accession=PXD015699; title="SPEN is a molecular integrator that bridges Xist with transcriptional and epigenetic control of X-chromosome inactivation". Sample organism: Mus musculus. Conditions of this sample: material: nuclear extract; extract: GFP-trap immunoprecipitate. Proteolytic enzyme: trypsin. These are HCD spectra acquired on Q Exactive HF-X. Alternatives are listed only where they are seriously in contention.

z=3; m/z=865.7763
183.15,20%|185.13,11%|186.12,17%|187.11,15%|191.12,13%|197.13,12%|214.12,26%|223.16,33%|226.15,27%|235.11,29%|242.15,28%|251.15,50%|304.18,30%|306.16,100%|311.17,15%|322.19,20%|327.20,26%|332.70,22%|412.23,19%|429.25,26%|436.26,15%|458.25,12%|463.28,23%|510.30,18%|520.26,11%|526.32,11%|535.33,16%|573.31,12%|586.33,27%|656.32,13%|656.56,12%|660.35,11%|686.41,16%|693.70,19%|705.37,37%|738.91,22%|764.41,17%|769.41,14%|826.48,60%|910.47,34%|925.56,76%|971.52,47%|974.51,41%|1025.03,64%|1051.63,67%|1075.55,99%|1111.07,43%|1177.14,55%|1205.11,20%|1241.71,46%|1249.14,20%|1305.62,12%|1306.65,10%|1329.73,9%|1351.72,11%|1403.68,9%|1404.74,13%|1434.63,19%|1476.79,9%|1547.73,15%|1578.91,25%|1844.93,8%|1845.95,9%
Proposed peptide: VSSTATTQDVIETLAEKFRPDMR
Conf.: strong
Molecular formula: C110H183N31O39S | Theoretical neutral mass: 2594.3010 Da | Error: +2.3 ppm | Protein: Afadin (Afdn, Q9QZQ1) | Position in protein: 62-84 | Protein's organism: Mus musculus
Fragment matches:
183.15,20% (none)|185.13,11% (none)|186.12,17% (none)|187.11,15% (b2)|191.12,13% (none)|197.13,12% (none)|214.12,26% (none)|223.16,33% (none)|226.15,27% (none)|235.11,29% (none)|242.15,28% (none)|251.15,50% (none)|304.18,30% (none)|306.16,100% (y2)|311.17,15% (none)|322.19,20% (none)|327.20,26% (none)|332.70,22% (none)|412.23,19% (none)|429.25,26% (none)|436.26,15% (none)|458.25,12% (none)|463.28,23% (none)|510.30,18% (none)|520.26,11% (none)|526.32,11% (none)|535.33,16% (none)|573.31,12% (none)|586.33,27% (none)|656.32,13% (none)|656.56,12% (none)|660.35,11% (none)|686.41,16% (none)|693.70,19% (none)|705.37,37% (none)|738.91,22% (none)|764.41,17% (none)|769.41,14% (none)|826.48,60% (none)|910.47,34% (y15^2+)|925.56,76% (none)|971.52,47% (none)|974.51,41% (y16^2+)|1025.03,64% (y17^2+)|1051.63,67% (none)|1075.55,99% (y18^2+)|1111.07,43% (y19^2+)|1177.14,55% (none)|1205.11,20% (y21^2+)|1241.71,46% (none)|1249.14,20% (none)|1305.62,12% (none)|1306.65,10% (none)|1329.73,9% (none)|1351.72,11% (none)|1403.68,9% (none)|1404.74,13% (none)|1434.63,19% (none)|1476.79,9% (none)|1547.73,15% (none)|1578.91,25% (none)|1844.93,8% (none)|1845.95,9% (none)
Probably mixed in: HLAPPGLHPVPGGVFPVPPAAVVLMK, 3+, precursor 866.50. Ions: 251.15 -> b2, 322.19 -> b3, 573.31 -> b6, 925.56 -> y9, 1578.91 -> y16